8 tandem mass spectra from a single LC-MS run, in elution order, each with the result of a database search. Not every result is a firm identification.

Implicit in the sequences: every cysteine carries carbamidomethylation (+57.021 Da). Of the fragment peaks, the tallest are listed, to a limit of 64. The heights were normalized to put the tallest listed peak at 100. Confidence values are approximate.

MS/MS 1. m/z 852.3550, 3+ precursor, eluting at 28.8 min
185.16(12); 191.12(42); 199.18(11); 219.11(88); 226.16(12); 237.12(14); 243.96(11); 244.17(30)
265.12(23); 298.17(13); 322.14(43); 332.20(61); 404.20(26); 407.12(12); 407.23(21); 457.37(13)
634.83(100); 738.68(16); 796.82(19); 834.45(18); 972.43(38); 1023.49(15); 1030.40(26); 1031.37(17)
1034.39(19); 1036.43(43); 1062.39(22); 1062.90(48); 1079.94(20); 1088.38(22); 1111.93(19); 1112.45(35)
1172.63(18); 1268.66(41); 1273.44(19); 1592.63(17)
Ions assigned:
y2 +PK	244.17
y3 +C	404.20
y8	1036.43
y13	1592.63
y13(2+)	796.82
y18(2+)	1062.39
y19(2+) +V	1111.93
b2 +AF	219.11
b3 +I	332.20
y2-18	226.16
y8-64	972.43
y18-64(2+)	1030.40
a2	191.12
Interpretation: AFIVGGECQGCMAHPCM(ox)EVCPK as its M+1 isotope
Estimated confidence: more likely than not, 80%
Other possibilities: AFIVGGECQGCMAHP(ox)CMEVCPK as its M+1 isotope [less likely, 5%]
Localization is not certain.
Organism: Anaerostipes caccae

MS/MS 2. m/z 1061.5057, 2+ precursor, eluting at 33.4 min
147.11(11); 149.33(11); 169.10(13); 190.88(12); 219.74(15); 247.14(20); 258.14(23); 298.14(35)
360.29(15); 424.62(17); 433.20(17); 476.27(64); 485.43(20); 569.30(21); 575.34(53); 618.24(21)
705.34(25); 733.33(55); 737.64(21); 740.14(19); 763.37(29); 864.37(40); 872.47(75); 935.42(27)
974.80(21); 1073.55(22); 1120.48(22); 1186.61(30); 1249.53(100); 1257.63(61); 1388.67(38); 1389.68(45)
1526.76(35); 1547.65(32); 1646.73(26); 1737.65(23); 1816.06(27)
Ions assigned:
y1 +K	147.11
y4 +SIE	476.27
y5 +V	575.34
y8 +PAE	872.47
y11 +NAE	1186.61
y12 +A	1257.63
y13 +M	1388.67
y14(2+) +H	763.37
b2 +FV	247.14
b4 +AD	433.20
b6 +YH	733.33
b7 +M	864.37
b8 +A	935.42
b10 +NA	1120.48
b11 +E	1249.53
y2-18	258.14
a6	705.34
internal PA	169.10
internal AEP	298.14
y13 M+1	1389.68
Interpretation: FVADYHMANAEPAEVSIEK as its M+1 isotope
Estimated confidence: almost certain, 99%
PTMs: none
Theoretical neutral mass: 2119.9885 Da
Share of listed intensity explained: 69%
Organism: Anaerostipes caccae

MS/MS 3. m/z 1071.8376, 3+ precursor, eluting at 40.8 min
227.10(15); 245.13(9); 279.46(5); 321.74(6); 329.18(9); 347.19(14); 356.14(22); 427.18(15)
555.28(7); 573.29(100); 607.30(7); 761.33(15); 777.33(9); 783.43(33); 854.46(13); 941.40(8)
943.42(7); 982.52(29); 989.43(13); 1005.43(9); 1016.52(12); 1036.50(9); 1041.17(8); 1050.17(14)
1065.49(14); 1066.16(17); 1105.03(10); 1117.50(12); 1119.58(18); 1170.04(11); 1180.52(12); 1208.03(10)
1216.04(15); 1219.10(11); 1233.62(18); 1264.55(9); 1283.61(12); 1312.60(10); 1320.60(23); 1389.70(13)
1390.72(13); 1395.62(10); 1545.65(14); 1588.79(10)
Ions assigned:
y3 +EAK	347.19
y5 +PE	573.29
y7 +PI	783.43
y8 +A	854.46
y10 +GA	982.52
y11 +H	1119.58
y12 +N	1233.62
y14 +GV	1389.70
y16 +AQ	1588.79
b2 +MI	245.13
b6	761.33
b8 +VE	989.43
b9 +Q	1117.50
b10 +M(ox)	1264.55
b24(2+)	1320.60
y3-18	329.18
y5-18	555.28
p-64(3+)	1050.17
p-18(3+)	1065.49
internal PE	227.10
internal PEE	356.14
internal PEEA	427.18
y14 M+1	1390.72
Interpretation: MIYSHEVEQM(ox)CTVAQGVNHGAAPIPEEAK as its M+1 isotope
Estimated confidence: highly likely, 85%
Other possibilities: MIYSH(ox)EVEQMCTVAQGVNHGAAPIPEEAK as its M+1 isotope [less likely, 5%]
Localization is not certain.
PTMs: oxidation on M10
Theoretical neutral mass: 3211.4737 Da
Share of listed intensity explained: 67%
Organism: Anaerostipes caccae

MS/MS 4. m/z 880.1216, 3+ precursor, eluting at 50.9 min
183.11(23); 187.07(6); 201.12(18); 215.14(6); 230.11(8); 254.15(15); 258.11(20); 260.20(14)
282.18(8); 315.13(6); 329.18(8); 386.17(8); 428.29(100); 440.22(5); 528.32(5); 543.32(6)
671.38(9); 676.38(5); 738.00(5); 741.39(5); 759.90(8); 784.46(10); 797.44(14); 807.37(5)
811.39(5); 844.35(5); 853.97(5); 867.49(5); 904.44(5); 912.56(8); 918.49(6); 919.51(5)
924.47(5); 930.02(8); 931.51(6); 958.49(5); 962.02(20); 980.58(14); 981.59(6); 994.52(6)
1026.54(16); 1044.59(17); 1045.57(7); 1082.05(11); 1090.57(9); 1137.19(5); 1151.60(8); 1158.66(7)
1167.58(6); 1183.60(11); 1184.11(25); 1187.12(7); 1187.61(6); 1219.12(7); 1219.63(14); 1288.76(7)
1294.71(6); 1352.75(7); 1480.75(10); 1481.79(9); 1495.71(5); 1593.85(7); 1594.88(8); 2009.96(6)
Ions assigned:
y2 +IK	260.20
y4 +PA	428.29
y5 +D	543.32
y6 +Q	671.38
y7 +I	784.46
y8 +M(ox)	931.51
y9 +L	1044.59
y11 +HI	1294.71
y12(2+) +G	676.38
y13 +E	1480.75
y14 +L	1593.85
y14(2+)	797.44
y15(2+) +I	853.97
y16(2+) +E	918.49
y17(2+) +S	962.02
y18(2+) +E	1026.54
y19(2+) +Q	1090.57
y21(2+) +GE	1183.60
y22(2+) +A	1219.12
b2 +VT	201.12
b4 +AG	329.18
y8-64	867.49
y9-64	980.58
y17-64(2+)	930.02
y19-17(2+)	1082.05
y21-64(2+)	1151.60
y22-64(2+)	1187.12
b2-18	183.11
b3-18	254.15
b5-18	440.22
internal GE	187.07
internal TAG	230.11
internal EQ	258.11
internal PAI	282.18
internal GEQ	315.13
internal AGEQ	386.17
y21(2+) M+1	1184.11
y22(2+) M+1	1219.63
Interpretation: VTAGEQESEILEGHILM(ox)IQDPAIK as its M+1 isotope
Estimated confidence: almost certain, 99%
PTMs: oxidation on M17
Theoretical neutral mass: 2636.3367 Da
Share of listed intensity explained: 76%
Organism: Anaerostipes caccae

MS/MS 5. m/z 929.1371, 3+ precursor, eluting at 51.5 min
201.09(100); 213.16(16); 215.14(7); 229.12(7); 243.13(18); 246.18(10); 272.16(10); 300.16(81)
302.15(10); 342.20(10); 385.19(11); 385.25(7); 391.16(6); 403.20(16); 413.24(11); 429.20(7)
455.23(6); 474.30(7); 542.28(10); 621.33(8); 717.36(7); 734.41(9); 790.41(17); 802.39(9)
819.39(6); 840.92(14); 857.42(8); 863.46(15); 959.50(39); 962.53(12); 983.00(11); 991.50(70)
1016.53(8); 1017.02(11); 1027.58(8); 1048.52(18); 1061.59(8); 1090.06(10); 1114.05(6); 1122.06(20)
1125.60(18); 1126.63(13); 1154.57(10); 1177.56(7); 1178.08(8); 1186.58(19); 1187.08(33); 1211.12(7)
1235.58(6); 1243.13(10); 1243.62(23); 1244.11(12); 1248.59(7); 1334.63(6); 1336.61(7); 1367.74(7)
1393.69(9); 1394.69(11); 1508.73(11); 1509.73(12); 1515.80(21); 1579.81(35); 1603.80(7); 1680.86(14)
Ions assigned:
y2 +VK	246.18
y4 +EV	474.30
y5 +M(ox)	621.33
y6 +I	734.41
y7 +E	863.46
y8 +V	962.53
y9 +Y	1125.60
y11 +NK	1367.74
y13 +PD	1579.81
y13(2+)	790.41
y14 +T	1680.86
y14(2+)	840.92
y17(2+) +PGF	991.50
y18(2+) +N	1048.52
y19(2+) +F	1122.06
y20(2+) +E	1186.58
y21(2+) +I	1243.13
b2 +AE	201.09
b3 +V	300.16
b4 +I	413.24
b5 +E	542.28
y9-64	1061.59
y13-64	1515.80
y17-64(2+)	959.50
y17-17(2+)	983.00
y19-64(2+)	1090.06
y20-18(2+)	1177.56
y20-17(2+)	1178.08
y21-64(2+)	1211.12
a3	272.16
a4	385.25
internal VI	213.16
internal IE-28	215.14
internal EV	229.12
internal IE	243.13
internal PGF	302.15
internal EVI	342.20
internal EFN	391.16
internal PGFT	403.20
internal PDNK	455.23
internal PDNKYV	717.36
y20(2+) M+1	1187.08
Interpretation: AEVIEFNPGFTPDNKYVEIM(ox)EVVK as its M+1 isotope
Estimated confidence: almost certain, 99%
PTMs: oxidation on M20
Theoretical neutral mass: 2783.3728 Da
Share of listed intensity explained: 79%
Organism: Anaerostipes caccae

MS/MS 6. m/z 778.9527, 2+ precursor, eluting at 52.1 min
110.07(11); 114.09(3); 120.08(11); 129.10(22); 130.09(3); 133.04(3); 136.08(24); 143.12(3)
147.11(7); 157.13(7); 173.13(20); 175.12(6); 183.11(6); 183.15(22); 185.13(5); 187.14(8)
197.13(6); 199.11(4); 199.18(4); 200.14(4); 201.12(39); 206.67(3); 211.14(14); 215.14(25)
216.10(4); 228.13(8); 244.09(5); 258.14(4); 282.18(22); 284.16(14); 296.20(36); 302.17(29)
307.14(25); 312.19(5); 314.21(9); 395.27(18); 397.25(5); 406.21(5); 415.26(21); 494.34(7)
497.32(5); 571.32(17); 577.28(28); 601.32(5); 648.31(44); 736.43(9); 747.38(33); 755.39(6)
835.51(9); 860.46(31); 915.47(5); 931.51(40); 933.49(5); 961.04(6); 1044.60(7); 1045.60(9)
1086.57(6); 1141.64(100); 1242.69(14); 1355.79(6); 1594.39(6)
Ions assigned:
y1 +K	147.11
y2 +C	307.14
y3 +V	406.21
y5 +GN	577.28
y6 +A	648.31
y7 +V	747.38
y8 +L	860.46
y9 +A	931.51
y10 +I	1044.60
y11 +P	1141.64
y11(2+)	571.32
y12 +T	1242.69
b2 +IS	201.12
b3 +I	314.21
b4 +T	415.26
y1-18	129.10
y1-17	130.09
b2-18	183.11
b3-18	296.20
b4-18	397.25
a2	173.13
internal IA-28	157.13
internal PI-28	183.15
internal IA	185.13
internal IT-28	187.14
internal IT-18	197.13
internal TP	199.11
internal PI	211.14
internal IT	215.14
internal VAG	228.13
internal PIA	282.18
internal SIT-18	284.16
internal SIT	302.17
internal ITP	312.19
internal PIAL	395.27
C(cam) immonium	133.04
y10 M+1	1045.60
Interpretation: ISITPIALVAGNVCK as its M+1 isotope
Estimated confidence: almost certain, 99%
PTMs: only the fixed ones
Theoretical neutral mass: 1554.8803 Da
Share of listed intensity explained: 82%
Organism: Anaerostipes caccae

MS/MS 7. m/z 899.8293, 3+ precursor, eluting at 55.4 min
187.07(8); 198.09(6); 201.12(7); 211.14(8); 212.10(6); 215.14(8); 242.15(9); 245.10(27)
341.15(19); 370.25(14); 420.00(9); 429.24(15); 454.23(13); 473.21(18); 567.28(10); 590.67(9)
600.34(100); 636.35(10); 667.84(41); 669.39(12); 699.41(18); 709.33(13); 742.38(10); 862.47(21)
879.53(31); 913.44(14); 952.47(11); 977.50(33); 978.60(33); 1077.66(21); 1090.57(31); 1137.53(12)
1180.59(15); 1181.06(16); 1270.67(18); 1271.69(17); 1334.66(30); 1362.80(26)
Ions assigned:
y5	600.34
y6 +V	699.41
y7 +Y	862.47
y8 +D	977.50
y9 +L	1090.57
y11 +PM(ox)	1334.66
y11(2+)	667.84
b3 +IKQ	370.25
b6 +LDA	669.39
b8 +PI	879.53
b9 +V	978.60
b10 +V	1077.66
b13 +GLD	1362.80
y11-64	1270.67
internal DA	187.07
internal PI	211.14
internal QL	242.15
internal PM(ox)	245.10
internal PDQ	341.15
internal PDQI	454.23
internal LDPM(ox)	473.21
Interpretation: IKQLDAPIVVGLDPM(ox)LDYVPDQIK as its M+1 isotope
Estimated confidence: more likely than not, 75%
Other possibilities: IKQLDAPIVVGLDP(ox)MLDYVPDQIK as its M+1 isotope [less likely, 15%]
Localization is not certain.
Organism: Anaerostipes caccae

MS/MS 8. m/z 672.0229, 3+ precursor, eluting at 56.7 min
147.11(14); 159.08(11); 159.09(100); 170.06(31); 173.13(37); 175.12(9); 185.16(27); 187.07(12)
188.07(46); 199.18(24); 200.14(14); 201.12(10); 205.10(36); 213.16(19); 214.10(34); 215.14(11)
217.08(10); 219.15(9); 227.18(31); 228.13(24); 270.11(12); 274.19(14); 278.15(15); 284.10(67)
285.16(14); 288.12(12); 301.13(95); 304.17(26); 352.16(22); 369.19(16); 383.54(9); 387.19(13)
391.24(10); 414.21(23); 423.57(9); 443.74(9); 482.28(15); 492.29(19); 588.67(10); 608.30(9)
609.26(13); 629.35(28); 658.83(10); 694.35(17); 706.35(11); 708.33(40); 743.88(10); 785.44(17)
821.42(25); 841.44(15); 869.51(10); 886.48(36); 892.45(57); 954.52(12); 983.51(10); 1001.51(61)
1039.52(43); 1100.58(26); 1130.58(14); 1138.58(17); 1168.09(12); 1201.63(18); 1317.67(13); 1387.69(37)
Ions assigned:
y1 +K	147.11
y2 +M	278.15
y3 +L	391.24
y4 +T	492.29
y5 +H	629.35
y7 +GV	785.44
y8 +T	886.48
y8(2+)	443.74
y9 +D	1001.51
y10 +V	1100.58
y11 +T	1201.63
y12(2+) +D	658.83
y13 +A	1387.69
y13(2+)	694.35
y14(2+) +V	743.88
b2 +WN	301.13
b3 +I	414.21
y9-18	983.51
b2-17	284.10
internal TV-28	173.13
internal LV-28	185.16
internal AD	187.07
internal IL-28	199.18
internal NI-28	200.14
internal TV	201.12
internal LV	213.16
internal TL	215.14
internal DT	217.08
internal IL	227.18
internal NI	228.13
internal ADT-18	270.11
internal ADT	288.12
internal VADT	387.19
W immonium	159.09
Interpretation: WNILVADTVDTGVHTLMK as its M+1 isotope
Estimated confidence: almost certain, 99%
PTMs: none
Theoretical neutral mass: 2012.0401 Da
Share of listed intensity explained: 59%
Organism: Anaerostipes caccae

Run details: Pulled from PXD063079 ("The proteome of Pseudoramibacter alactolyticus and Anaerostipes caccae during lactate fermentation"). The study's record names Anaerostipes caccae and Pseudoramibacter alactolyticus. Conditions of this sample: material: cells; time: mid-exponential phase. Digestion: trypsin. The measurements used Q Exactive as the mass spectrometer and HCD for fragmentation.